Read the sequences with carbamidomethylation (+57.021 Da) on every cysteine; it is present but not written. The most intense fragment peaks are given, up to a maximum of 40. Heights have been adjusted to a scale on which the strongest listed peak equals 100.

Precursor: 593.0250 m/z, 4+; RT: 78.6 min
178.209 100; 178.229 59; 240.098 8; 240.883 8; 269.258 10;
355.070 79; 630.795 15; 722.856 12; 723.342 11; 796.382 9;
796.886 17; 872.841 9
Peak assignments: 630.795 -> y8++ | 722.856 -> y10++ +LA | 796.382 -> y11++ +F | 240.098 -> b2-NH3 | 796.886 -> y11++ isotope
Hits:
#1 QQMQDFFLAHK(+114.04)DEEWFR	0.60
#2 another sequence or form	0.40
Measured neutral mass: 2368.071 Da

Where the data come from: Taxon: Homo sapiens. The sample: strain: HEK293T; material: cells; genotype: mysterin ATPase mutant (K2426A/K2775A) overexpression; extract: K-ε-GG ubiquitin remnant peptide enrichment. Digestion of the proteins employed trypsin. MS/MS on Orbitrap Fusion Lumos, fragmentation by HCD.